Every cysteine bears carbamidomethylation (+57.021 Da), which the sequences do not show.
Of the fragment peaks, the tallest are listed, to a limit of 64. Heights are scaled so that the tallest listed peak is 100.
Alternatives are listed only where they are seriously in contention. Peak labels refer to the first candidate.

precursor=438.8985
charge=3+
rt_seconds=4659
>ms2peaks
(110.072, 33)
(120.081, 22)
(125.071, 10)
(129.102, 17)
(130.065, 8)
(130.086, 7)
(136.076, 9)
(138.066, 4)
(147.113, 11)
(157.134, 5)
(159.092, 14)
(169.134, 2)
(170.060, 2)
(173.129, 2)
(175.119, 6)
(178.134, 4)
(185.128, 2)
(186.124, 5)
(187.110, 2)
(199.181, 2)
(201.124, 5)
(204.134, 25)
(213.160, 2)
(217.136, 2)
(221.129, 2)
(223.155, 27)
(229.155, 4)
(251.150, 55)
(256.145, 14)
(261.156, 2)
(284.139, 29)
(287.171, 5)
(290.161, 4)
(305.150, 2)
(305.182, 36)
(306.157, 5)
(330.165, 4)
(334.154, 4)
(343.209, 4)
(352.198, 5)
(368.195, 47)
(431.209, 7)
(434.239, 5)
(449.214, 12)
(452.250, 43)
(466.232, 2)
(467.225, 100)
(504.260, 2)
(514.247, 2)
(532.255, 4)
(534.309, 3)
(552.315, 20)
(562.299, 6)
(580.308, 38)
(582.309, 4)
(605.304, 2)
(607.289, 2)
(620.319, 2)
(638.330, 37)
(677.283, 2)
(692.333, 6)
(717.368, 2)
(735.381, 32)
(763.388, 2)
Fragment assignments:
ion	m/z
y1 +K	147.113
y2 +G	204.134
y3 +T	305.182
y4 +F	452.250
y5 +W	638.330
y6 +P	735.381
y6²⁺	368.195
b2 +HL	251.150
b3 +T	352.198
b4 +D	467.225
b5 +I	580.308
y1-H2O	129.102
y1-NH3	130.086
y2-H2O	186.124
y2-NH3	187.110
y3-H2O	287.171
y4-H2O	434.239
y5-H2O	620.319
y6-H2O	717.368
b4-H2O	449.214
b5-H2O	562.299
a2	223.155
a5	552.315
internal PW-CO	256.145
internal PW	284.139
internal LTD	330.165
internal WF	334.154
internal PWF	431.209
internal PWFT	532.255
H immonium	110.072
F immonium	120.081
W immonium	159.092
Best candidate: HLTDIPWFTGK (confidence 99%)
Modified residues: none
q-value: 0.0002
Measured neutral mass: 1313.674 Da

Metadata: Biological source: Methylocystis hydrogenophila. Sample conditions: strain: SC2; material: cells. Digested with trypsin. The instrument used was Q Exactive.